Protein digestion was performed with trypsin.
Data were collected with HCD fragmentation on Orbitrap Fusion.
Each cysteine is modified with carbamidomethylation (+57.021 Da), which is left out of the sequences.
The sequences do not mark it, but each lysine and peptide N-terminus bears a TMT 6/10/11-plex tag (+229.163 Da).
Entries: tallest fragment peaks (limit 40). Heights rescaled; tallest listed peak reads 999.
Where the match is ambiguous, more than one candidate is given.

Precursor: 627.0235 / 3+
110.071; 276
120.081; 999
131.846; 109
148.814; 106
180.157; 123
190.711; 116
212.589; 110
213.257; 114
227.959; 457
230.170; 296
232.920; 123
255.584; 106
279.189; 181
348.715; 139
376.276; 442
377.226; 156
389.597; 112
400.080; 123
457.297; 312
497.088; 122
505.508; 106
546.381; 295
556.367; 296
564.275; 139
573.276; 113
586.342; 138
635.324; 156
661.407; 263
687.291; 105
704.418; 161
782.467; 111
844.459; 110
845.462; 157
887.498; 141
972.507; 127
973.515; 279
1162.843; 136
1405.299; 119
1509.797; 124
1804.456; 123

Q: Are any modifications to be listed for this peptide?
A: None to report.

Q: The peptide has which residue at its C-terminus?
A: K, that is, lysine.

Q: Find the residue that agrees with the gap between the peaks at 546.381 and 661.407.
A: With a residue mass of 115.027, aspartate (D) matches the gap of 115.026.

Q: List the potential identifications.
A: NIVACGAGFVDGLK (99%)

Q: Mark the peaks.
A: {"imm F": 120.081, "y1": 376.276, "b2": 457.297, "b3": 556.367, "intact tag": 230.170, "y3": 546.381, "y4": 661.407, "b8": 972.507, "b6": 844.459}

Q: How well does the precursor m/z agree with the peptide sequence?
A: The calculated value is m/z 627.0219, and the resulting error is +2.5 ppm.

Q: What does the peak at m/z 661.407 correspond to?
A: The identity of the m/z 661.407 peak is y4: the last 4 residues (DGLK), charge 1+.